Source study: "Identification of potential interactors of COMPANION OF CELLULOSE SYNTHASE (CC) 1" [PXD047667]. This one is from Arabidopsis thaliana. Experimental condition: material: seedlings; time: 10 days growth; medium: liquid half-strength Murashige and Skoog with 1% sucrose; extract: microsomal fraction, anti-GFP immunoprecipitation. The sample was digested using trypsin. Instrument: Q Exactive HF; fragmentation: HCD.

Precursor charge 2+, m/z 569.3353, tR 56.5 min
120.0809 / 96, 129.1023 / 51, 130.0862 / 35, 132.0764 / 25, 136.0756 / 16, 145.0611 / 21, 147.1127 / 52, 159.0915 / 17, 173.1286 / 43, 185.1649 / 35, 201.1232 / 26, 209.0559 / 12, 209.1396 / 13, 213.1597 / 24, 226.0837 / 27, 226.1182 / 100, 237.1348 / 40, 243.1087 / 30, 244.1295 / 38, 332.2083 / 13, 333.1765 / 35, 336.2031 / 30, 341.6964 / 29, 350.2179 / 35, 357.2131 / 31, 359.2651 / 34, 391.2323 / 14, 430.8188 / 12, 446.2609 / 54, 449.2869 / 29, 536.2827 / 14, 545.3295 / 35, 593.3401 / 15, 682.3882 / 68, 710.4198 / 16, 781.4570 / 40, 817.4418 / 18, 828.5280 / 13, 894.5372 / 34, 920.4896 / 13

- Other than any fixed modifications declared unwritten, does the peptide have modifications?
  Yes, the peptide carries carbamylation on the N-terminus.

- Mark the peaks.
  129.1023	y1-H2O
130.0862	y1-NH3
145.0611	b1
147.1127	y1
185.1649	internal VL-CO
209.1396	internal VH-CO
213.1597	internal VL
226.1182	b2-H2O
237.1348	internal VH
244.1295	b2
333.1765	y3
336.2031	internal VHV
341.6964	y6++
350.2179	internal LVH
357.2131	b3
391.2323	y7++
446.2609	y4
449.2869	internal VLVH
545.3295	y5
593.3401	b5
682.3882	y6
781.4570	y7
894.5372	y8

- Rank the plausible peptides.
    (carb)-TVLVHVIGEK, 0.90

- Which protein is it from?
  Late embryogenesis abundant protein LEA-2 subgroup domain-containing protein (C24_LOCUS3711, A0A5S9WPI9), residues 238 to 247 (other genes whose proteins hold it: 1).